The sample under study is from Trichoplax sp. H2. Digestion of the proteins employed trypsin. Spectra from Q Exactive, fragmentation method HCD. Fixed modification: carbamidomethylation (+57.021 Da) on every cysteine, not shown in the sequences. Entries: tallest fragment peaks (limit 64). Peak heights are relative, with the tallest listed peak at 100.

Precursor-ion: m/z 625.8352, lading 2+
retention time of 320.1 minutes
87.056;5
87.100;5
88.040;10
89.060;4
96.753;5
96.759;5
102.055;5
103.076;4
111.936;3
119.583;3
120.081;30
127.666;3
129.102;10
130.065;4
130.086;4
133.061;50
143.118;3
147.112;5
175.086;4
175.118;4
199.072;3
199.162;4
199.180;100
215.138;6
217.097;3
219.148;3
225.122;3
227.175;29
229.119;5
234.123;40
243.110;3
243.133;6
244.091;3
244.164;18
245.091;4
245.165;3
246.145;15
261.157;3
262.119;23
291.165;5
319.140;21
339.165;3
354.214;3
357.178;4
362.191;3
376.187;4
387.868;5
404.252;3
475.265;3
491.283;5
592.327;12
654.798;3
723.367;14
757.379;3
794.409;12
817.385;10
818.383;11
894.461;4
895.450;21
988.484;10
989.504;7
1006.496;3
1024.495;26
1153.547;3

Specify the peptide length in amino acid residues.
A total of 12 residues.

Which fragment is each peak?
147.11 y1; 291.17 y3; 404.25 y4; 491.28 y5; 592.33 y6; 723.37 y7; 362.19 y7²⁺; 794.41 y8; 895.45 y9; 1024.50 y10; 227.18 b2; 129.10 y1-H2O; 130.09 y1-NH3; 1006.50 y10-H2O; 199.18 a2; 102.06 Imm-E

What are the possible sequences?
{"LIETAMTSLGSK": 0.99}

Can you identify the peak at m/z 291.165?
For m/z 291.165, the assignment is y3: the last 3 residues (GSK), charge 1+.

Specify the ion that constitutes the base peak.
The ion a2 gives the peak at m/z 199.180; it corresponds to the first 2 residues (LI), charge 1+, minus CO.